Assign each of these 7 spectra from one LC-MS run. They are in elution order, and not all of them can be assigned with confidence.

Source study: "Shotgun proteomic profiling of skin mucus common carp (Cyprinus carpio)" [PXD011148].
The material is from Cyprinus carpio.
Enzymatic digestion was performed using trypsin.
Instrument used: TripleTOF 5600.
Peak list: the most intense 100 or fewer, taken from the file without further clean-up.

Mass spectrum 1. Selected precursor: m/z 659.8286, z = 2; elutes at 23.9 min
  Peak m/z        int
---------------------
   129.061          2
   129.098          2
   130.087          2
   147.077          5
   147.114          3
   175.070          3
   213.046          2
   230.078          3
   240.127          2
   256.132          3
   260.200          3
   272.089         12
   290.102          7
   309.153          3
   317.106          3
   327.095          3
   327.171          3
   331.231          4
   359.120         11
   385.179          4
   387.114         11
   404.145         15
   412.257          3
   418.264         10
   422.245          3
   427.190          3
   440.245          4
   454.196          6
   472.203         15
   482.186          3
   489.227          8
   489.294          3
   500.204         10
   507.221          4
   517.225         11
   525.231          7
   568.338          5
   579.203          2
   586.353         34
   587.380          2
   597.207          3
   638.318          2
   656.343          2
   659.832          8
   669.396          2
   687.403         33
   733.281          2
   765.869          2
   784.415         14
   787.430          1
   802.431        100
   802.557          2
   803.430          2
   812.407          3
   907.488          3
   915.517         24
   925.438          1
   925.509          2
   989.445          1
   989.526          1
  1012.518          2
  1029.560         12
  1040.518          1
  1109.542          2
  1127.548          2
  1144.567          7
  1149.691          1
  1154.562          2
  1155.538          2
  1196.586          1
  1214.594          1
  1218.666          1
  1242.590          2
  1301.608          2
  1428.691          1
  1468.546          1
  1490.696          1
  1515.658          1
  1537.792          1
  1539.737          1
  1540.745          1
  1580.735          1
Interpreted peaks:
| m/z | ion |
|---|---|
| 147.114 | y1 |
| 260.200 | y2 |
| 331.231 | y3 |
| 418.264 | y4 |
| 489.294 | y5 |
| 586.353 | y6 |
| 687.403 | y7 |
| 802.431 | y8 |
| 915.517 | y9 |
| 1029.560 | y10 |
| 1144.567 | y11 |
| 175.070 | b2 |
| 290.102 | b3 |
| 404.145 | b4 |
| 517.225 | b5 |
| 130.087 | y1-NH3 |
| 568.338 | y6-H2O |
| 669.396 | y7-H2O |
| 784.415 | y8-H2O |
| 1012.518 | y10-NH3 |
| 1127.548 | y11-NH3 |
| 1214.594 | y12-NH3 |
| 272.089 | b3-H2O |
| 387.114 | b4-NH3 |
| 500.204 | b5-NH3 |
| 1155.538 | b12-NH3 |
| 147.077 | a2 |
| 489.227 | a5 |
| 659.832 | prec(2+) |
| 230.078 | internal DN |
| 803.430 | y8 M+1 |
Likeliest peptide: SSDNIDTPASALK
Probability correct: 99%

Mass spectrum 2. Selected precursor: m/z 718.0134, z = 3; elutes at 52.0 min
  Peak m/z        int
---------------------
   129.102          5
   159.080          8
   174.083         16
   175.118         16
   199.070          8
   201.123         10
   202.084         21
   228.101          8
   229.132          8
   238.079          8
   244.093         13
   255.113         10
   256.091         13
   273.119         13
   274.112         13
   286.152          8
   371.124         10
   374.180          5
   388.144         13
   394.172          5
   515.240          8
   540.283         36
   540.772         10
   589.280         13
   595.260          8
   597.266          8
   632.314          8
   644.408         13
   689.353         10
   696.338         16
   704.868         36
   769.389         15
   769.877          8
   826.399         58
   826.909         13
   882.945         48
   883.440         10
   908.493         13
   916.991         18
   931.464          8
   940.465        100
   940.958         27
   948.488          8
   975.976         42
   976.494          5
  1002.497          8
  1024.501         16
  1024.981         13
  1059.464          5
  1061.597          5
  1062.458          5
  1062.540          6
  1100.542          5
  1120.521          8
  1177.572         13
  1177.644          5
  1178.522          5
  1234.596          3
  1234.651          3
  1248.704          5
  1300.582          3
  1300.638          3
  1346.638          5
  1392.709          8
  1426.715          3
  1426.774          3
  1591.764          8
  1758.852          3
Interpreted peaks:
| m/z | ion |
|---|---|
| 175.118 | y1 |
| 696.338 | y5 |
| 540.283 | y8(2+) |
| 704.868 | y11(2+) |
| 769.389 | y12(2+) |
| 826.399 | y13(2+) |
| 882.945 | y14(2+) |
| 940.465 | y15(2+) |
| 975.976 | y16(2+) |
| 202.084 | b2 |
| 273.119 | b3 |
| 388.144 | b4 |
| 1300.582 | b12 |
| 286.152 | y2-H2O |
| 948.488 | y7-NH3 |
| 1062.540 | y8-NH3 |
| 1177.572 | y9-NH3 |
| 589.280 | y9-NH3(2+) |
| 931.464 | y15-H2O(2+) |
| 255.113 | b3-H2O |
| 256.091 | b3-NH3 |
| 371.124 | b4-NH3 |
| 597.266 | b6-H2O |
| 244.093 | internal NE |
| 883.440 | y14(2+) M+1 |
| 940.958 | y15(2+) M+1 |
Likeliest peptide: NSADLNETIDNIRTQYER
Probability correct: 99%

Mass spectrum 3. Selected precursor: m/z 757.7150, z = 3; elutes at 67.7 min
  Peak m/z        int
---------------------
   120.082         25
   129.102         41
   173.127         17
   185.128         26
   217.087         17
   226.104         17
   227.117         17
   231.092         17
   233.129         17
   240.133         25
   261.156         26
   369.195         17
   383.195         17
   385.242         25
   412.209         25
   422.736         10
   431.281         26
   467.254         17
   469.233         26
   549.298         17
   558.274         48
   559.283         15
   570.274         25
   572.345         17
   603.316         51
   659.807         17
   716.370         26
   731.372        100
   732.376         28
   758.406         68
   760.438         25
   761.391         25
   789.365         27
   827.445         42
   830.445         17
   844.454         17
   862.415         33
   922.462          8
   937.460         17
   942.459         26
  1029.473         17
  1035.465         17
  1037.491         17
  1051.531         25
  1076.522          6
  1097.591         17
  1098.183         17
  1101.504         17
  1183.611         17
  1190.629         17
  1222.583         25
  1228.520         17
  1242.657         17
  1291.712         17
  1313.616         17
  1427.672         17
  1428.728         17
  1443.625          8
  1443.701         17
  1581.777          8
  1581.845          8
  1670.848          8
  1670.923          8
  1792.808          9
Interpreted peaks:
| m/z | ion |
|---|---|
| 431.281 | y3 |
| 603.316 | y5 |
| 731.372 | y7 |
| 844.454 | y8 |
| 422.736 | y8(2+) |
| 789.365 | y14(2+) |
| 937.460 | b8 |
| 469.233 | b8(2+) |
| 1427.672 | b12 |
| 129.102 | y1-H2O |
| 827.445 | y8-NH3 |
| 942.459 | y9-NH3 |
| 173.127 | a2 |
| 120.082 | Imm-F |
| 732.376 | y7 M+1 |
Likeliest peptide: SIKDHLQDIFDDLGAGDQRK
Probability correct: 90%

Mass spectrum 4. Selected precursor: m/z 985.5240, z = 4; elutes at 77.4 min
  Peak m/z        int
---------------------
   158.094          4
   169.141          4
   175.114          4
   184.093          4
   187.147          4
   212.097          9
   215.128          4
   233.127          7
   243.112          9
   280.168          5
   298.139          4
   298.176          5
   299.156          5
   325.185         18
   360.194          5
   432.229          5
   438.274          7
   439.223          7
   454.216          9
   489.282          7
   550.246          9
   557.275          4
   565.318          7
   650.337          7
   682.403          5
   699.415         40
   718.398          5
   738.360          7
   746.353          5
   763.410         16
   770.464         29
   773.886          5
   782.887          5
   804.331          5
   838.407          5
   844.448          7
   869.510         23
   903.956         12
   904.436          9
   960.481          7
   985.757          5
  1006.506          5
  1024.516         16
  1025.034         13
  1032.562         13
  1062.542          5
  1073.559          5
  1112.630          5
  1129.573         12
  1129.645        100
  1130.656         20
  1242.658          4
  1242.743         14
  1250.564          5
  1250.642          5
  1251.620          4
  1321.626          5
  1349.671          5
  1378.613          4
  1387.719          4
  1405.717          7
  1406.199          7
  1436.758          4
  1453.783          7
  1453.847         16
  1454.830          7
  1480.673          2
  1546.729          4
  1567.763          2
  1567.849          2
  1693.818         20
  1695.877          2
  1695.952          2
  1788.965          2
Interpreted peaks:
| m/z | ion |
|---|---|
| 489.282 | y5 |
| 699.415 | y7 |
| 770.464 | y8 |
| 869.510 | y9 |
| 1032.562 | y10 |
| 1129.645 | y11 |
| 565.318 | y11(2+) |
| 1242.743 | y12 |
| 1567.849 | y15 |
| 1062.542 | b11 |
| 1349.671 | b14 |
| 782.887 | b16(2+) |
| 1693.818 | b17 |
| 903.956 | b18(2+) |
| 960.481 | b19(2+) |
| 1024.516 | b20(2+) |
| 1405.717 | b27(2+) |
| 158.094 | y1-NH3 |
| 1112.630 | y11-NH3 |
| 718.398 | y14-H2O(2+) |
| 298.176 | b3-H2O |
| 1546.729 | b16-H2O |
| 773.886 | b16-H2O(2+) |
| 838.407 | b17-H2O(2+) |
| 187.147 | a2 |
| 325.185 | internal QPV |
| 360.194 | internal PYV |
| 438.274 | internal LQPV |
| 1130.656 | y11 M+1 |
Likeliest peptide: ITTLGSSHGAHSTVQSEILQPVQNPNLPYVAPISGGLR
Probability correct: 90%

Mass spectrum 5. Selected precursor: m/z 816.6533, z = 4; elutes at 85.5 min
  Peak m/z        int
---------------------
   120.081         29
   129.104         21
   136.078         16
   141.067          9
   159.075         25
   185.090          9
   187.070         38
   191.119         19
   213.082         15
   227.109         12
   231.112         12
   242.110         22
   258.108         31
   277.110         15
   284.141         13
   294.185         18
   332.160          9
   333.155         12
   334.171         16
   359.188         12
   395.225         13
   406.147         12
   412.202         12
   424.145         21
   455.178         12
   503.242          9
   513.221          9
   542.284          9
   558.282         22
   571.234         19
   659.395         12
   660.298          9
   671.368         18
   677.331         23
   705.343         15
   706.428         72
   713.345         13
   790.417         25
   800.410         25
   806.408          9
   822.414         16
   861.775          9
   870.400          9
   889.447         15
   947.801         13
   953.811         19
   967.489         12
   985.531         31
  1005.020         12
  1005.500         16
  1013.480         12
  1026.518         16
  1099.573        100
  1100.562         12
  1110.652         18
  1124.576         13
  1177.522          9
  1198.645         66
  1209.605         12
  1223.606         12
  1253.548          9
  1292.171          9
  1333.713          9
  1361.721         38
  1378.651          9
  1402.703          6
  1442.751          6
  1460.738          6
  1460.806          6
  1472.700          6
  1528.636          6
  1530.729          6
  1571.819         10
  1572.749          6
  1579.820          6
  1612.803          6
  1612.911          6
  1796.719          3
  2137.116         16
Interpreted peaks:
| m/z | ion |
|---|---|
| 294.185 | y2 |
| 395.225 | y3 |
| 558.282 | y4 |
| 671.368 | y5 |
| 800.410 | y6 |
| 985.531 | y8 |
| 1099.573 | y9 |
| 1198.645 | y10 |
| 1361.721 | y11 |
| 1460.806 | y12 |
| 1005.020 | y17(2+) |
| 2137.116 | y18 |
| 1292.171 | y22(2+) |
| 861.775 | y22(3+) |
| 953.811 | y24(3+) |
| 1026.518 | y26(3+) |
| 187.070 | b2 |
| 258.108 | b3 |
| 1442.751 | y12-H2O |
| 1571.819 | y13-NH3 |
| 1530.729 | y26-NH3(2+) |
| 1223.606 | b22-H2O(2+) |
| 159.075 | a2 |
| 333.155 | internal GFQ |
| 120.081 | Imm-F |
| 136.078 | Imm-Y |
Likeliest peptide: GEAFEM[Oxidation]FSVIKSEGFQVYVNGKELYTFK
Probability correct: 70%
Alternatives: GEAFEMFSVIKSEGYQVYVNGKELYTFK 25%
More than one peptide fits the precursor and some of the fragments.

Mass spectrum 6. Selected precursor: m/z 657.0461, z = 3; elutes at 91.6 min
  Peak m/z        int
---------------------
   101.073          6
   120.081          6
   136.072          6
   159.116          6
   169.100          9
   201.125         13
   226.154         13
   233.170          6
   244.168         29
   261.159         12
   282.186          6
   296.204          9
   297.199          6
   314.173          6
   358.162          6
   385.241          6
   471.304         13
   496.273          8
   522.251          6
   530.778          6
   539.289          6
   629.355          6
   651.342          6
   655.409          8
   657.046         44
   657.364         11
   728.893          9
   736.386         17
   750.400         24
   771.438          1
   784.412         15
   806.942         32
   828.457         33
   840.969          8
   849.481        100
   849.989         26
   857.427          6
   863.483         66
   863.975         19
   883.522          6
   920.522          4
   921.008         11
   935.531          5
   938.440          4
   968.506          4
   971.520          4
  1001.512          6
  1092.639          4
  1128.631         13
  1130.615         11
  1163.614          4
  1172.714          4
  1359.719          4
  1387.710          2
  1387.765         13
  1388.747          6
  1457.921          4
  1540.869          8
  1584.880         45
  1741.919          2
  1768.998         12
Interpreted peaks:
| m/z | ion |
|---|---|
| 728.893 | y14(2+) |
| 828.457 | y16(2+) |
| 1768.998 | y17 |
| 201.125 | b2 |
| 385.241 | b4 |
| 736.386 | b15(2+) |
| 1584.880 | b16 |
| 849.481 | b17(2+) |
| 784.412 | b16-NH3(2+) |
| 840.969 | b17-NH3(2+) |
| 657.046 | prec(3+) |
| 849.989 | b17(2+) M+1 |
Likeliest peptide: LSLAKGVSM[Oxidation]SLPSSPLLPR
Probability correct: 40%

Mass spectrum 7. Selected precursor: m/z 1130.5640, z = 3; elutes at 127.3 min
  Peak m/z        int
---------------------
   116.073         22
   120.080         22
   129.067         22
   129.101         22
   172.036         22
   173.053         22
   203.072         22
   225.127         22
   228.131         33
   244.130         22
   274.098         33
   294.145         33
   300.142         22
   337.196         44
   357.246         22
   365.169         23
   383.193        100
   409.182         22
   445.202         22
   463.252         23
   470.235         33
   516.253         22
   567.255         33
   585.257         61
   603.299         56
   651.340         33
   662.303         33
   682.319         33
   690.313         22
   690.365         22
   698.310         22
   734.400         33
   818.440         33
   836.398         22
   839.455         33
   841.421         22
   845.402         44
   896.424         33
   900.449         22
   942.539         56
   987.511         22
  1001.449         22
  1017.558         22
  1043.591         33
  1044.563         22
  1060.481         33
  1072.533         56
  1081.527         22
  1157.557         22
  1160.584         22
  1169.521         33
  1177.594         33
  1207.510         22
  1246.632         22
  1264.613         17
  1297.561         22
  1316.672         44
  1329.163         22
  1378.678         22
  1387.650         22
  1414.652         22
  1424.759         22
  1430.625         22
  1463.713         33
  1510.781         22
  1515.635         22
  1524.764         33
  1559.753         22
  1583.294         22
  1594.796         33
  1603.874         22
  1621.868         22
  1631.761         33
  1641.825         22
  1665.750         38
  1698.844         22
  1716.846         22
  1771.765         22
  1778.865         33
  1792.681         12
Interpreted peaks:
| m/z | ion |
|---|---|
| 357.246 | y3 |
| 942.539 | y8 |
| 1043.591 | y9 |
| 1316.672 | y12 |
| 1594.796 | y14 |
| 1177.594 | y22(2+) |
| 1264.613 | y24(2+) |
| 129.101 | y1-H2O |
| 463.252 | y8-NH3(2+) |
| 1329.163 | y25-H2O(2+) |
| 225.127 | b2-NH3 |
| 383.193 | b4-NH3 |
| 585.257 | b6-NH3 |
| 845.402 | b8-NH3 |
| 1665.750 | b17-NH3 |
| 1778.865 | b18-NH3 |
| 1387.650 | b27-NH3(2+) |
| 274.098 | internal ASD |
| 120.080 | Imm-F |
Likeliest peptide: QISASDLFSSAAFGGKDLMFSDATTELIELPK
Probability correct: 60%